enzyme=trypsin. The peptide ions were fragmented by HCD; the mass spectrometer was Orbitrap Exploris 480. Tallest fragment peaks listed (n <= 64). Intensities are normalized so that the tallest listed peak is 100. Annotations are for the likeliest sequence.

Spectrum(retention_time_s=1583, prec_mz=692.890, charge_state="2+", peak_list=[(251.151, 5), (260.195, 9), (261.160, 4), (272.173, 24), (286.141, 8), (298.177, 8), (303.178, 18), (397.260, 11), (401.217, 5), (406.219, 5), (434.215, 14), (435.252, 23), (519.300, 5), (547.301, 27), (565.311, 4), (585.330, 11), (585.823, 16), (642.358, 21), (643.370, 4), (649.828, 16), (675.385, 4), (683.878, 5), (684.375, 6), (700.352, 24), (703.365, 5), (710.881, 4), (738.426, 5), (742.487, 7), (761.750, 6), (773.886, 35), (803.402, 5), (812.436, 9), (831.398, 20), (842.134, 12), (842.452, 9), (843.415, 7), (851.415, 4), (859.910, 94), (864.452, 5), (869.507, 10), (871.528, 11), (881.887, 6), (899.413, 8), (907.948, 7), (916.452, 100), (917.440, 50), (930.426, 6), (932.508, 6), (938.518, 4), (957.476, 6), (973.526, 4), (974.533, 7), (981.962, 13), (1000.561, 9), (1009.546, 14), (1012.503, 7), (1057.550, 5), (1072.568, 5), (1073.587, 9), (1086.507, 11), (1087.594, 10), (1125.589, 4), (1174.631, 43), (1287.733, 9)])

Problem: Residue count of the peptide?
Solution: Number of residues: 13.

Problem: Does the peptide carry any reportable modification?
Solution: None to report.

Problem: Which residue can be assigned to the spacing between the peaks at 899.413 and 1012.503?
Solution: The peaks are 113.090 apart, matching leucine or isoleucine (L/I) with residue mass 113.084.

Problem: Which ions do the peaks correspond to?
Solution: 260.20 is y2 +IK | 742.49 is y7 | 871.53 is y8 +E | 1000.56 is y9 +E | 1087.59 is y10 +S | 1174.63 is y11 +S | 1287.73 is y12 +L | 298.18 is b3 +PLS | 899.41 is b9 | 1012.50 is b10 +I | 1125.59 is b11 +L | 683.88 is prec-H2O^2 | 684.38 is prec-NH3^2

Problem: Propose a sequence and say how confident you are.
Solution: PLSSEEAANILIK (confidence 99%)

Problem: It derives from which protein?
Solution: Uncharacterized protein (MXAN_7390, Q1CVS6), residues 97 to 109.